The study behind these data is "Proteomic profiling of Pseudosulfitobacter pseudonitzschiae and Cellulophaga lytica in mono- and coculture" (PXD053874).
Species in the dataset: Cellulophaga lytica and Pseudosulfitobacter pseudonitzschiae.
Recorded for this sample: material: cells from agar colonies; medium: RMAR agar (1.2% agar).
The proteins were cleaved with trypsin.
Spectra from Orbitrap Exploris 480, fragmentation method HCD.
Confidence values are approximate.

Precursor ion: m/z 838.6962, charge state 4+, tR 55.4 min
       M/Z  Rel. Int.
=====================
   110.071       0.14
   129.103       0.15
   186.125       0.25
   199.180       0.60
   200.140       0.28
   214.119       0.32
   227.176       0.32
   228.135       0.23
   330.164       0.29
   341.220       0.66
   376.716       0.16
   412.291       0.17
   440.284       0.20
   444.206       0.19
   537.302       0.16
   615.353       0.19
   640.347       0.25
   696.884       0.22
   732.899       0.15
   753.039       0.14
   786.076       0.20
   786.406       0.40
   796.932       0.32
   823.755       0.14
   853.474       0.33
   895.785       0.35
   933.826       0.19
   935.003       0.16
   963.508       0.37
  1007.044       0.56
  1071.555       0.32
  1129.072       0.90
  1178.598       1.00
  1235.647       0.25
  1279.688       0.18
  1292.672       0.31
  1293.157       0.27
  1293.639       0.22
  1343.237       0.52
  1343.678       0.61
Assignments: 615.353 -> y6 | 376.716 -> y7++ | 1279.688 -> y13 | 640.347 -> y13++ | 696.884 -> y14++ | 796.932 -> y16++ | 853.474 -> y17++ | 935.003 -> y18++ | 963.508 -> y19++ | 1007.044 -> y20++ | 1071.555 -> y21++ | 1129.072 -> y22++ | 753.039 -> y22+++ | 1178.598 -> y23++ | 786.076 -> y23+++ | 823.755 -> y24+++ | 1292.672 -> y25++ | 895.785 -> y26+++ | 227.176 -> b2 | 341.220 -> b3 | 440.284 -> b4 | 537.302 -> b5-NH3 | 199.180 -> a2 | 412.291 -> a4 | 186.125 -> internal GK | 200.140 -> internal IN-CO | 214.119 -> internal NV | 228.135 -> internal IN | 330.164 -> internal ITD | 444.206 -> internal NITD | 110.071 -> H immonium | 786.406 -> y23+++ iso1
Match: LINVNITDIVDESGYIEALGKEAAAHAINAAR
Chance of being right: 0.99
Molecular formula: C146H239N41O49; Calculated mass: 3350.7470 Da; Error: +2.6 ppm; Species: Cellulophaga lytica; Order not shown by the fragments: N5-I6, E17-A18, G20-A25, A27-R32